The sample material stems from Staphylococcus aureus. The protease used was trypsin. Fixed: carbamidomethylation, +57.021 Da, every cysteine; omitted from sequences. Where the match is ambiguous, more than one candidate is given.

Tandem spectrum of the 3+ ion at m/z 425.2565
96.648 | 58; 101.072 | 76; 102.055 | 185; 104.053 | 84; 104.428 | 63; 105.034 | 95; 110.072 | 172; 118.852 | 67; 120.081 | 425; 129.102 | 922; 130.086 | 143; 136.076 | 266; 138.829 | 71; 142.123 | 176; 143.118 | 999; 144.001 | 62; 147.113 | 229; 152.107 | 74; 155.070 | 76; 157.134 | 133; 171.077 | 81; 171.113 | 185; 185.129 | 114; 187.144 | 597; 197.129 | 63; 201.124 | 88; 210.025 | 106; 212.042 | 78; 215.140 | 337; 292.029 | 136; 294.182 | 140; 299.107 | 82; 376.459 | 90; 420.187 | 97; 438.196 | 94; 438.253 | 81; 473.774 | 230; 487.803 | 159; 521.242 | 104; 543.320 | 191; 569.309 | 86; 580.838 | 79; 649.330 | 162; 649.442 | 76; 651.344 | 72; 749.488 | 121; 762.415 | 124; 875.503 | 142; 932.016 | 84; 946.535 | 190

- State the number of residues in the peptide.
  11 residues in total.

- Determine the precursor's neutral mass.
  A neutral mass of 1272.748 Da follows from (m/z − 1.00728) × 3.

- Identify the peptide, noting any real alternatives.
  LTIALIKENMK [0.99]

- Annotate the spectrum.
  imm. E 102.055
imm. M 104.053
y1-18 129.102
y1-17 130.086
y1 147.113
a2 187.144
b2-18 197.129
b2 215.140
y7(2+) 438.253
y8(2+) 473.774
y4 521.242
y10(2+) 580.838
y5 649.330
y6 762.415
y7 875.503
y8 946.535

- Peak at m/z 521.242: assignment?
  m/z: 521.242 | Ion: y4 | Description: the last 4 residues (ENMK), charge 1+

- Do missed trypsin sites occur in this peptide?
  Yes; the enzyme missed 1, after K7.

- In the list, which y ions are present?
  y1, y4, y5, y6, y7, y8 and y10.

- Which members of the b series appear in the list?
  b2.